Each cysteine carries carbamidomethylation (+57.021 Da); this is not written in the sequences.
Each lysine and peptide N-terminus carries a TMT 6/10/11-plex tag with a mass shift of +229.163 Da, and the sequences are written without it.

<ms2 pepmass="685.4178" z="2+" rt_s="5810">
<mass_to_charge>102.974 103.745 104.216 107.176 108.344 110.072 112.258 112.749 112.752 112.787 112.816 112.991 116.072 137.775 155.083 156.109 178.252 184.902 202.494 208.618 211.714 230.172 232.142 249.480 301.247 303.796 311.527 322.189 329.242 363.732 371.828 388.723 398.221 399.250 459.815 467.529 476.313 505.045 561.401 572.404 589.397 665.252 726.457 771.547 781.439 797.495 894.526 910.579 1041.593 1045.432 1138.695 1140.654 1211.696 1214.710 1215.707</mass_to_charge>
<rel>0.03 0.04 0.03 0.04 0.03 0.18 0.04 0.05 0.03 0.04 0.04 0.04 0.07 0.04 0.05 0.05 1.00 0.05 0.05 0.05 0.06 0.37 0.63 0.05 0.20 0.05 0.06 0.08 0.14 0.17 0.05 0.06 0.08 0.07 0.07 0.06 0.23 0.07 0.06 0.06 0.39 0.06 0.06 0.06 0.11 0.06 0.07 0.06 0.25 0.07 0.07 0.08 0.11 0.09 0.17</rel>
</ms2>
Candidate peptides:
1. VFIHALLDGR: 0.99
Modified residues: only the fixed ones
Formula: C61[13C]4H105N16[15N]O15
Mass error: +9.5 ppm
Matched intensity: 49%
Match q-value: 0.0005
Organism: Desulfitobacterium hafniense
Observed mass: 1368.821 Da
Residues whose order the peaks leave open: L7-D8, G9-R10
Peaks accounted for:
- 232.142: y2+
- 781.439: y7+
- 894.526: y8+
- 1041.593: y9+
- 329.242: b1+
- 476.313: b2+
- 589.397: b3+
- 726.457: b4+
- 797.495: b5+
- 399.250: b5++
- 910.579: b6+
- 1138.695: b8+
- 301.247: a1+
- 561.401: a3+
- 322.189: int. IHA
- 398.221: int. FIH
- 110.072: immonium H
- 230.172: tag ion

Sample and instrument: Origin (species): Desulfitobacterium hafniense DCB-2. Digestion protease: trypsin. Mass spectrometer Orbitrap Fusion Lumos, fragmentation HCD.